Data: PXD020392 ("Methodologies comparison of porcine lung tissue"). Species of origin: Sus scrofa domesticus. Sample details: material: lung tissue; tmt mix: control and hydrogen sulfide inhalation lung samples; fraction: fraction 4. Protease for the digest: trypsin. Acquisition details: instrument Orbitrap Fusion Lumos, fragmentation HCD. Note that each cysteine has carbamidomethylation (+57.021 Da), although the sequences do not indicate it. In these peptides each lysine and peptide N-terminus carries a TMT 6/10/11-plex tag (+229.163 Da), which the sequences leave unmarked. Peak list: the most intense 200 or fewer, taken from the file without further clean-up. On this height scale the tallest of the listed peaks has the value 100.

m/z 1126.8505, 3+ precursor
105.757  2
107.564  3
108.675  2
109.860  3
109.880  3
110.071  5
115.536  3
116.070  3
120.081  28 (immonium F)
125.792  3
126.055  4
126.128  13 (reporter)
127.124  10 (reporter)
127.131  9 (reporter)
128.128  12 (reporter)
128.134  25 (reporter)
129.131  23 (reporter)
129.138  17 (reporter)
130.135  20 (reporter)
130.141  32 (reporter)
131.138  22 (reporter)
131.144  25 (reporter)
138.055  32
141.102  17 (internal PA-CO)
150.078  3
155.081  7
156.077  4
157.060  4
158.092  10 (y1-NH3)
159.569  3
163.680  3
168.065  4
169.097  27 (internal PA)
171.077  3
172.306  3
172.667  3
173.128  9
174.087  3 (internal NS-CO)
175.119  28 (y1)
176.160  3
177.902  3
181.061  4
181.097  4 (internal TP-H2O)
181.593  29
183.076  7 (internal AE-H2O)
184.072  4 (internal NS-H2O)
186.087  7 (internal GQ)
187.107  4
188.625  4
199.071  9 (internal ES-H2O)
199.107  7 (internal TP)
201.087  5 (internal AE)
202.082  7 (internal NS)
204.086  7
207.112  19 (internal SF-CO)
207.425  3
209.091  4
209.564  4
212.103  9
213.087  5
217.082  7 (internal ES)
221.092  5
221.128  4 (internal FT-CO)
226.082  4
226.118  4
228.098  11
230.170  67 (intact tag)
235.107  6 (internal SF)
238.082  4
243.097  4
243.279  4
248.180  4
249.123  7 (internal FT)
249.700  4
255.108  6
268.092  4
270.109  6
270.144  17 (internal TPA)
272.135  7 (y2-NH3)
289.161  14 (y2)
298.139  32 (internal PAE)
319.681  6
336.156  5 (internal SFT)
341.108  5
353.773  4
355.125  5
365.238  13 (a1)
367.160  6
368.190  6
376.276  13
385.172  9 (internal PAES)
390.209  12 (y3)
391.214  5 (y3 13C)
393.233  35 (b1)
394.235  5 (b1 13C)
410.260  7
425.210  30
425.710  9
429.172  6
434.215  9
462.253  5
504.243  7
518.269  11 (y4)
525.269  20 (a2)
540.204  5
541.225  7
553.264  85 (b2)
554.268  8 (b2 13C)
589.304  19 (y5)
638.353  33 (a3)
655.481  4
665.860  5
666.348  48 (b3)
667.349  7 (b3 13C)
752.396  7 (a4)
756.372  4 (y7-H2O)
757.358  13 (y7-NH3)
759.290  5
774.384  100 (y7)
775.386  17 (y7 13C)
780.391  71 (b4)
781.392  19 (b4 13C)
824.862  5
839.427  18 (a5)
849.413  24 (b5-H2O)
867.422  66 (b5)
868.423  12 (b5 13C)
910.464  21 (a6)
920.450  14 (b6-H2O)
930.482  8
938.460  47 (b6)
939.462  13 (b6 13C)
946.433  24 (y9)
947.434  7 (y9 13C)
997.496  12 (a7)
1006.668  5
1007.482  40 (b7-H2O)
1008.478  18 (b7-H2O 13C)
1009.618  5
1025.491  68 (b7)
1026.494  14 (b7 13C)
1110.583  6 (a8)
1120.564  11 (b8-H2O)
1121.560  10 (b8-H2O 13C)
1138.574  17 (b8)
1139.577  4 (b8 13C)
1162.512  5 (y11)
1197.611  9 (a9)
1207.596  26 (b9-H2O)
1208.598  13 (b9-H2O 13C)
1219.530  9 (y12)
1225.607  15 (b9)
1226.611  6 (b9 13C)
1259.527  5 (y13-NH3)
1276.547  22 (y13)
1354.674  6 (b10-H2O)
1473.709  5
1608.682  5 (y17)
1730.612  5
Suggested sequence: YCINSASLSFTPAESSSAGGSEGDGQAQTNR, 99%
Share of listed intensity explained: 80%
Bond coverage: 20 of 30
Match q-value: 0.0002
Neutral mass: 3377.530 Da